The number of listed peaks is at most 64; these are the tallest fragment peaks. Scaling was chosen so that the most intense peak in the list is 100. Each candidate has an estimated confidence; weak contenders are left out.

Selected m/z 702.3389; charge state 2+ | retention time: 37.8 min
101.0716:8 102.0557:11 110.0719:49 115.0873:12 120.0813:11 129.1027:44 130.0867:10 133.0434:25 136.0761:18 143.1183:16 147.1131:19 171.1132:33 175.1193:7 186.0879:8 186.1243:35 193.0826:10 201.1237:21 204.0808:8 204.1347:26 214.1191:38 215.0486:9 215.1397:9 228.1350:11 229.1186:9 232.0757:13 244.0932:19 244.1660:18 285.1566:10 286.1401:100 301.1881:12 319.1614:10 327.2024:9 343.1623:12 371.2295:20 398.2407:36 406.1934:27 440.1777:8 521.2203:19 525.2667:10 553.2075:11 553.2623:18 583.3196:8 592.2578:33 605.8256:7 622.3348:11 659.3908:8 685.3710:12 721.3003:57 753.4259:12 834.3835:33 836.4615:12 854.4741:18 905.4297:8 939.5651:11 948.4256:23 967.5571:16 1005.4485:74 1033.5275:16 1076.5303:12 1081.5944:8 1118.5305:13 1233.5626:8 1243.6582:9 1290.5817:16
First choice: LGDLGNIEADSDGK
Confidence: almost certain, 99%
Other possibilities: n/a
Chemical formula: C57H94N16O25 | Monoisotopic mass: 1402.6576 Da | Mass error: +4.0 ppm | Protein match: Superoxide dismutase [Cu-Zn] (LOC116305290, A0A6P8IZ04) | Location: 80-93 | Precursor neutral mass: 1402.663 Da | Residues whose order the peaks leave open: none
Fragment matches: Imm-E (102.0557), y1-18 (129.1027), y1-17 (130.0867), a2 (143.1183), y1 (147.1131), b2 (171.1132), y2-18 (186.1243), int DL-28 (201.1237), y2 (204.1347), int NI (228.1350), int DL (229.1186), int LGN (285.1566), b3 (286.1401), y3 (319.1614), int GDLG (343.1623), int LGNI (398.2407), y4 (406.1934), y5 (521.2203), b6-17 (553.2623), y6 (592.2578), y7 (721.3003), y8 (834.3835), y9 (948.4256), y10 (1005.4485), y11 (1118.5305), y12 (1233.5626), y13 (1290.5817)

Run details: Source organism: Actinia fragacea. Conditions of this sample: extract: SDT buffer protein extract, trypsin digest. The sample was digested using trypsin. For these measurements the instrument was Q Exactive HF and fragmentation was done by HCD.